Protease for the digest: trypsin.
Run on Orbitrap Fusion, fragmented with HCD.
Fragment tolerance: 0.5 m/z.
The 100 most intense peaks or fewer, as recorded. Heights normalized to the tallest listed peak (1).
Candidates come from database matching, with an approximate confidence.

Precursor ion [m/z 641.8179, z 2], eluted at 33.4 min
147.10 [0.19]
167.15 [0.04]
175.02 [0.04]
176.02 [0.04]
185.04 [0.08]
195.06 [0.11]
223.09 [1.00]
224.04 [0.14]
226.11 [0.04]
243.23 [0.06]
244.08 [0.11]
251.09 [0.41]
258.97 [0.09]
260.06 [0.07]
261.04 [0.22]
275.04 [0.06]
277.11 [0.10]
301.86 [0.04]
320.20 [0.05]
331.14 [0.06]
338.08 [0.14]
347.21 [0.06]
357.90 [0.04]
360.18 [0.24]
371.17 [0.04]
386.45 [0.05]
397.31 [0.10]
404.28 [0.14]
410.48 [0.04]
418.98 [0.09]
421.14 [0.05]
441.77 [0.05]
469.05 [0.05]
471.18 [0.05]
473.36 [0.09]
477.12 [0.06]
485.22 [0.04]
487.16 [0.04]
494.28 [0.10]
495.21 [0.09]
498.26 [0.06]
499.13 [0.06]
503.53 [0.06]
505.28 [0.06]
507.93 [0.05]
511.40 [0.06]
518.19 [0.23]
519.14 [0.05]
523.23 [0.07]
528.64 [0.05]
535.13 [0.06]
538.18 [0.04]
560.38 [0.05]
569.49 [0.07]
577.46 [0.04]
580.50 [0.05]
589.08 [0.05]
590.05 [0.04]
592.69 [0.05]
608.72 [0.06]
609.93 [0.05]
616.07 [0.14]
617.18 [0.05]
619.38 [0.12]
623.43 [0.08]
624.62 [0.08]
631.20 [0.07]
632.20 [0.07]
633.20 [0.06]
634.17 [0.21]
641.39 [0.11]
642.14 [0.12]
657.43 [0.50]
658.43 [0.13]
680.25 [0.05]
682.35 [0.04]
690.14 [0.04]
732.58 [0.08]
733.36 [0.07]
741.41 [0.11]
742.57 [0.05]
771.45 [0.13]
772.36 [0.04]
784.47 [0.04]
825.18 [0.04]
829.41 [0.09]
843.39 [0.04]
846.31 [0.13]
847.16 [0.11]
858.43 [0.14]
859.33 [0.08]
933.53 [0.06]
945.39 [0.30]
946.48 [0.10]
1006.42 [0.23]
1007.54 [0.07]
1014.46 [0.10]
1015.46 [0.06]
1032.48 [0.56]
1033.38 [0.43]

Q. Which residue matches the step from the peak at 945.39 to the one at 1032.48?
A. The residue matching the gap of 87.09 is serine (S), residue mass 87.03.

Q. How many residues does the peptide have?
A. The peptide is 12 residues long.

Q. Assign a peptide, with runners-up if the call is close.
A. SYSSSNPSIVNK [99%]

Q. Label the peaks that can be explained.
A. 223.09 (a2); 1032.48 (y10); 657.43 (y6); 1033.38 (y10 iso1); 251.09 (b2); 945.39 (y9); 360.18 (y3); 261.04 (y2); 147.10 (y1); 338.08 (b3); 858.43 (y8); 658.43 (y6 iso1); 771.45 (y7); 244.08 (y2-NH3); 1014.46 (y10-H2O); 494.28 (b5-H2O); 946.48 (y9 iso1); 473.36 (y4 or y9^2); 859.33 (y8 iso1); 560.38 (y5); 772.36 (y7 iso1)

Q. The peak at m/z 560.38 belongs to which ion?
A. Peak at m/z 560.38, assigned y5: the last 5 residues (SIVNK), charge 1+.